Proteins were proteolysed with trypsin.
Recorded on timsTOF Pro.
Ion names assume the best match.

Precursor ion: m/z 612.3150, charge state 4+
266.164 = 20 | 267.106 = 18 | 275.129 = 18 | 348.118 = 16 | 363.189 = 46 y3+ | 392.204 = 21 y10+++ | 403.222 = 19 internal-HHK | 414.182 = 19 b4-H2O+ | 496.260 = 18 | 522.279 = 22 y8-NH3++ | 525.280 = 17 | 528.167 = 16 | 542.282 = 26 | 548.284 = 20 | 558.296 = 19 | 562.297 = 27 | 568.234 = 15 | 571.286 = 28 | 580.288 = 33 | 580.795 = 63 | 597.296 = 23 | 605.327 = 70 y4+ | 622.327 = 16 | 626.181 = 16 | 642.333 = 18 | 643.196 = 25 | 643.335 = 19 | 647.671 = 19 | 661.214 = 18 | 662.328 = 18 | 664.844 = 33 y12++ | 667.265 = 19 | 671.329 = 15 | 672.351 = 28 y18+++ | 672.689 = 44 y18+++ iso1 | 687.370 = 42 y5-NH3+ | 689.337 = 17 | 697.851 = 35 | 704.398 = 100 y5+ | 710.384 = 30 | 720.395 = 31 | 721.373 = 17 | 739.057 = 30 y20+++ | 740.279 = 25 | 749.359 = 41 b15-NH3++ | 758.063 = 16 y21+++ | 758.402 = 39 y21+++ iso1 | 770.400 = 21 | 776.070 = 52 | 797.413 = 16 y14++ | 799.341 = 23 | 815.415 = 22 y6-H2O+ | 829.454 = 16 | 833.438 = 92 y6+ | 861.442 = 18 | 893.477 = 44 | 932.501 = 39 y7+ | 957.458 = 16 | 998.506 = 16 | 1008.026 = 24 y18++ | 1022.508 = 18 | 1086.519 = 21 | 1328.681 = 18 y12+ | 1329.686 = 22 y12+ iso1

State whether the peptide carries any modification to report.
Yes. Mods: propionamide on C1 and a diglycine remnant of ubiquitin on K19.

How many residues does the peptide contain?
Its length is 22 residues.

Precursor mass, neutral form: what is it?
Mass (neutral) 2445.231 Da, computed as (m/z − 1.00728) × 4.

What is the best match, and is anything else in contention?
C[Propionamide]GSLGNIHHKPGGGQVEVK[GG]SEK [90%]

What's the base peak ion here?
Ion: y5+. m/z: 704.398. Corresponds to the last 5 residues (VKSEK), charge 1+.

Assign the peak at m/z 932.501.
The signal at m/z 932.501 is annotated y7+: the last 7 residues (VEVKSEK), charge 1+.

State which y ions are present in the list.
y3, y4, y5, y6, y7, y10, y12, y14, y18, y20 and y21.